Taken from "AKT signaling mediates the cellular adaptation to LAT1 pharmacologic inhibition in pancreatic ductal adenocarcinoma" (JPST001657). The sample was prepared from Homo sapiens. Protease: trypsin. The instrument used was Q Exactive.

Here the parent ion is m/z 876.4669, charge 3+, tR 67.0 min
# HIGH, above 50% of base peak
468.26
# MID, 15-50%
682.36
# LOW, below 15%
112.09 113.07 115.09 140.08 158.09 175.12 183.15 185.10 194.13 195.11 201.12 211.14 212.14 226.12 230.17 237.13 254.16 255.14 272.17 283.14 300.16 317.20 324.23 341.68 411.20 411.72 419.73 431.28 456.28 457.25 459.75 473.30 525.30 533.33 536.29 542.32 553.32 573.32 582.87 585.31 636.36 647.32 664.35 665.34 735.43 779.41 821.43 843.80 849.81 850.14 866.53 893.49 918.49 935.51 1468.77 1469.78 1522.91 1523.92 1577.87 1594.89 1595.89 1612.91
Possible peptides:
1) [+229.1629]-SRS[+79.9663]PLLVTVVESDPRPQGQPR, fairly confident, 85%
2) [+229.1629]-SRSPLLVT[+79.9663]VVESDPRPQGQPR, doubtful, 15%
The site of the modification is ambiguous.
PTMs: a TMT 6/10/11-plex tag on the N-terminus and phosphorylation on S3
Error: -0.2 ppm
Source protein: Protein TASOR 2 (TASOR2, Q5VWN6)
Position in protein: 2035-2055
Precursor neutral mass: 2626.379 Da
Peak assignments for the leading candidate: 175.12 -> y1 | 272.17 -> y2 | 457.25 -> y4 | 585.31 -> y5 | 682.36 -> y6 | 341.68 -> y6^2 | 419.73 -> y7^2 | 935.51 -> y8 | 468.26 -> y8^2 | 317.20 -> b1 | 473.30 -> b2 | 158.09 -> y1-NH3 | 254.16 -> y2-H2O | 255.14 -> y2-NH3 | 665.34 -> y6-NH3 | 821.43 -> y7-NH3 | 918.49 -> y8-NH3 | 459.75 -> y8-NH3^2 | 456.28 -> b2-NH3 | 542.32 -> b3-H3PO4 | 533.33 -> b8-H3PO4^2 | 573.32 -> b8-H2O^2 | 582.87 -> b9-H3PO4^2 | 1594.89 -> b13-H3PO4 | 843.80 -> parent-H3PO4^3 | 183.15 -> PL-CO internal | 201.12 -> VT internal | 211.14 -> PL internal | 226.12 -> PQ internal | 283.14 -> PQG internal | 324.23 -> PLL internal | 411.20 -> PQGQ internal | 536.29 -> PRPQG internal | 664.35 -> PRPQGQ internal | 112.09 -> R-NH3 immonium | 230.17 -> cleaved tag | 1595.89 -> b13-H3PO4 isotope